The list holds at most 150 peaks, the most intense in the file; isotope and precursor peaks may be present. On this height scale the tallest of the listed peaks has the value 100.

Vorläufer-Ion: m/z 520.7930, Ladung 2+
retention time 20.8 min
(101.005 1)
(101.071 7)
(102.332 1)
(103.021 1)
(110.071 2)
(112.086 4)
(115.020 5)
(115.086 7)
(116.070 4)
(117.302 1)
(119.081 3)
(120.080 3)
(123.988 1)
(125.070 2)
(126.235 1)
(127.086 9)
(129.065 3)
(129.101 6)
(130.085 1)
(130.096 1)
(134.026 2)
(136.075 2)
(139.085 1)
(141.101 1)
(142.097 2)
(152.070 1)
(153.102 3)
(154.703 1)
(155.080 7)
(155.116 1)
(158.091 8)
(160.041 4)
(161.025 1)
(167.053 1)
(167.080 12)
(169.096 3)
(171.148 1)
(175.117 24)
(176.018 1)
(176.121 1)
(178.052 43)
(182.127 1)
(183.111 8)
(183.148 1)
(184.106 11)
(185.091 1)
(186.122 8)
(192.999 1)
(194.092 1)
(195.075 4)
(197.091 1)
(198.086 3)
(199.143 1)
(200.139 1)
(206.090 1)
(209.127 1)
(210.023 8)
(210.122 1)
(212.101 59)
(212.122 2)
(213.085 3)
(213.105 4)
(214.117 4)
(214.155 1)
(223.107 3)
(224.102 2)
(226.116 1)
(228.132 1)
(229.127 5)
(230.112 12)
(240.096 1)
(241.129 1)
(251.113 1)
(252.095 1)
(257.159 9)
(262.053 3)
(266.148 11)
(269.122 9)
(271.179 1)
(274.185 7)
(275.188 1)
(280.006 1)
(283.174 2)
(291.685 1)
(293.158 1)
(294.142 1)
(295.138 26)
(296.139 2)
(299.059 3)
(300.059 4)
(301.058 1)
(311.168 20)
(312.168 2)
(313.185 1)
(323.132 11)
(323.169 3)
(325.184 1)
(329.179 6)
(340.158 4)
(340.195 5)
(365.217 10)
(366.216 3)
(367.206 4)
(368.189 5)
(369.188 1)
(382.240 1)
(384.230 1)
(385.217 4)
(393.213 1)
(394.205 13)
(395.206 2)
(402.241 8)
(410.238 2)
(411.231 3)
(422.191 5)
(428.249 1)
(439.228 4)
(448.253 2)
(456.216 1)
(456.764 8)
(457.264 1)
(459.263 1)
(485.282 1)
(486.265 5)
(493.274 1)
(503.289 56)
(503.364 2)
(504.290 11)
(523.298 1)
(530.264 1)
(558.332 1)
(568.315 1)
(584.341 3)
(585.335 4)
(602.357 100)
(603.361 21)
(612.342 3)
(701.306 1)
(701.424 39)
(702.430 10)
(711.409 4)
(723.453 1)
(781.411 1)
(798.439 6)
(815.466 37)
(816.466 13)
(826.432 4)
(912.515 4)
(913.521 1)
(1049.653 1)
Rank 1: AGPNVVTQVR
Match probability: 0.99
Next best: n/a
Modifications: none; Mass error: -5.8 ppm; Share of listed intensity explained: 66%; Bond coverage: 8 of 9; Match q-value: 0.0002; From protein: Large ribosomal subunit protein uL3 (rplC, Q9L0E0); Location: 33-42; Residues whose order the peaks leave open: A1-G2
Peak assignments:
175.12  y1
274.19  y2
402.24  y3
503.29  y4
602.36  y5
701.42  y6
815.47  y7
912.52  y8
456.76  y8++
129.07  b2
226.12  b3
340.16  b4
439.23  b5
158.09  y1-NH3
257.16  y2-NH3
384.23  y3-H2O
385.22  y3-NH3
485.28  y4-H2O
486.27  y4-NH3
584.34  y5-H2O
585.34  y5-NH3
798.44  y7-NH3
448.25  y8-NH3++
323.13  b4-NH3
101.07  a2
411.23  a5
127.09  int(GP-CO)
155.08  int(GP)
171.15  int(VV-CO)
184.11  int(PN-CO)
186.12  int(NV-CO)
199.14  int(VV)
200.14  int(QV-CO)
212.10  int(PN)
214.12  int(NV)
228.13  int(QV)
230.11  int(TQ)
269.12  int(GPN)
311.17  int(PNV)
313.19  int(NVV)
329.18  int(VTQ)
368.19  int(GPNV)
410.24  int(PNVV)
428.25  int(VVTQ)
112.09  immonium R-NH3
176.12  y1 M+1
213.11  int(PN) M+1
275.19  y2 M+1
457.26  y8++ M+1
504.29  y4 M+1
603.36  y5 M+1
702.43  y6 M+1
816.47  y7 M+1
913.52  y8 M+1

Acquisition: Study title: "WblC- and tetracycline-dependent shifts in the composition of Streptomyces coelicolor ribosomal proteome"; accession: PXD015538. In terms of species, the sample is from Streptomyces coelicolor A3(2). The sample: strain: A3(2); material: 70S ribosome fraction; genotype: wild type; treatment: untreated. Protease: trypsin. Fragmentation by HCD; spectra measured on Q Exactive.